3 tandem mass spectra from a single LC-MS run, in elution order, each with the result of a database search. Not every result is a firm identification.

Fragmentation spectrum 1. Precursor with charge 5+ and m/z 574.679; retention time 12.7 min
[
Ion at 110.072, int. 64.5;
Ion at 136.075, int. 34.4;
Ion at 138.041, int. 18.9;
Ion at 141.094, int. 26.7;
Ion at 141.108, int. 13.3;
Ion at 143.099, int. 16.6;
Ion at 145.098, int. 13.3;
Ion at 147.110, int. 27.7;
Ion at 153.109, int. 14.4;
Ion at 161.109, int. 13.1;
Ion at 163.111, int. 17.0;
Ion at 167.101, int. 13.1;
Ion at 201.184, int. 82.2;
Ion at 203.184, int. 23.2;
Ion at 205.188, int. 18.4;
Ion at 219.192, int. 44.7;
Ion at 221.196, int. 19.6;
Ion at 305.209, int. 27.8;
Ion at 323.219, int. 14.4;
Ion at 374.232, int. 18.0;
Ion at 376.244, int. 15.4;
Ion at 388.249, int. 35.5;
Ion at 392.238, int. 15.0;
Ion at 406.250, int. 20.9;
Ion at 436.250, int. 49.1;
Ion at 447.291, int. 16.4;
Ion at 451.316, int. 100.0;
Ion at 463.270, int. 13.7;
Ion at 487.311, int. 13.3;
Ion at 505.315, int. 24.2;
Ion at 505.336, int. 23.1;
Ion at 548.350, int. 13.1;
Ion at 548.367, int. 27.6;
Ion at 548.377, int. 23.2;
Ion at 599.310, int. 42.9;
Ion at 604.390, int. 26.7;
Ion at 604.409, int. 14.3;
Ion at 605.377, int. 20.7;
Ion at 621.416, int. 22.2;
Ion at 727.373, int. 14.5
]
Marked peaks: 451.316: y1 +K[iTRAQ8plex], 548.367: y2 +P, 436.250: b1 +[iTRAQ8plex]-M, 599.310: b2 +Y, 727.373: b3 +Q, 136.075: Y immonium, 305.209: whole tag
Sequence: [iTRAQ8plex]-MYQGGAGGEVDDDAPPAGGSGAGPK[iTRAQ8plex], 60%
Precursor neutral mass: 2868.359 Da

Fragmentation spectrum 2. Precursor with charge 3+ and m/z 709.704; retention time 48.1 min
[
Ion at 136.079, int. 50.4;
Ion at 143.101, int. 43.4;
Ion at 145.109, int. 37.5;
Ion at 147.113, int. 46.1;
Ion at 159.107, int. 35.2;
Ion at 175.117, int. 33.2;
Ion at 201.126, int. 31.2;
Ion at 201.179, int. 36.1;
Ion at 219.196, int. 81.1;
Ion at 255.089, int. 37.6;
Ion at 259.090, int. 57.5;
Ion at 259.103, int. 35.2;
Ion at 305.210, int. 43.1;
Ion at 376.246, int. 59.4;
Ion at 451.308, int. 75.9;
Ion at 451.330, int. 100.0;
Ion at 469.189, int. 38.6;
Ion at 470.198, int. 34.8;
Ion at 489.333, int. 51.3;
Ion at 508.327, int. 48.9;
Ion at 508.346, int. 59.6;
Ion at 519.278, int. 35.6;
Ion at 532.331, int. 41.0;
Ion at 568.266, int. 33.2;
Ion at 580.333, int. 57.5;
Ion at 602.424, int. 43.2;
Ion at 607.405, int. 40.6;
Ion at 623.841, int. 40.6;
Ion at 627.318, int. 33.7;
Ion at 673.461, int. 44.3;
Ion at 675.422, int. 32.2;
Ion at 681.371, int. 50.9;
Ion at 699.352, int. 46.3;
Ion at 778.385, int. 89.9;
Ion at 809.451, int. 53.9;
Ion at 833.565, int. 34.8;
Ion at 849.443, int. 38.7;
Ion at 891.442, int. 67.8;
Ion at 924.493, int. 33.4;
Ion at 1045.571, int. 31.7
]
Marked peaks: 175.117: y1 +R, 891.442: y8
Sequence: [iTRAQ8plex]-LIYDLADQGGELC[Carbamidomethyl]SLR, 45%
Precursor neutral mass: 2126.090 Da

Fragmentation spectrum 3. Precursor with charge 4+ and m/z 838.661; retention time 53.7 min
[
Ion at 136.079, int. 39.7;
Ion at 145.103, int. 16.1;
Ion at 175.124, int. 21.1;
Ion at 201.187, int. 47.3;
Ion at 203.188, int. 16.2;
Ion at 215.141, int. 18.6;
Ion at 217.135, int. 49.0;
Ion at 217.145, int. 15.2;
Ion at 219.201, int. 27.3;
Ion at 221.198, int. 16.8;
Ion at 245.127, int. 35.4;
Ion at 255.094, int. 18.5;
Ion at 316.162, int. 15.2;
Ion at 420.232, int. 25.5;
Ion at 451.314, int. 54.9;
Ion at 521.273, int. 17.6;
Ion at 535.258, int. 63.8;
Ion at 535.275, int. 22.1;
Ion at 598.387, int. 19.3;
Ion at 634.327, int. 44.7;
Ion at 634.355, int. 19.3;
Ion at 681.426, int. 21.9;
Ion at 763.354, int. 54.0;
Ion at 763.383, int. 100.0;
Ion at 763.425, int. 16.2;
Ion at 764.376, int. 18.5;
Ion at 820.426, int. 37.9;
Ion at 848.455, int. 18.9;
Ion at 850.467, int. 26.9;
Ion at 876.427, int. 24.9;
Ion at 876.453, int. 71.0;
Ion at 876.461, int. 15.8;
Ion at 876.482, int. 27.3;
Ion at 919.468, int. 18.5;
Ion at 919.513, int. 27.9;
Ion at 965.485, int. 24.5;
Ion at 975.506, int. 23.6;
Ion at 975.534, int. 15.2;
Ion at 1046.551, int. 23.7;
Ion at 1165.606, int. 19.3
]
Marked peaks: 451.314: y1 +K[iTRAQ8plex], 598.387: y2 +F, 420.232: b1 +[iTRAQ8plex]-D, 535.258: b2 +D, 634.327: b3 +V, 763.383: b4 +E, 876.461: b5 +L, 975.534: b6 +V, 1046.551: b7 +A, 848.455: a5
Sequence: [iTRAQ8plex]-DDVELVAVNDPFITTDYMTYM[Oxidation]FK[iTRAQ8plex], 45% / [iTRAQ8plex]-DDVELVAVNDPFITTDYM[Oxidation]TYMFK[iTRAQ8plex], 40%
Too few site-determining ions to place the modification firmly.
Precursor neutral mass: 3350.615 Da

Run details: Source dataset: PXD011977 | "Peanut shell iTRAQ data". organism=Arachis hypogaea. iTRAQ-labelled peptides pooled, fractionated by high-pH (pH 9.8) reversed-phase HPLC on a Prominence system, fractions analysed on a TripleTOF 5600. Recorded for this sample: run type: fraction series; material: shell; extract: high-pH reversed-phase peptide fraction; itraq channels: mixed treatment conditions. The digesting enzyme was trypsin. Instrument used: TripleTOF 5600.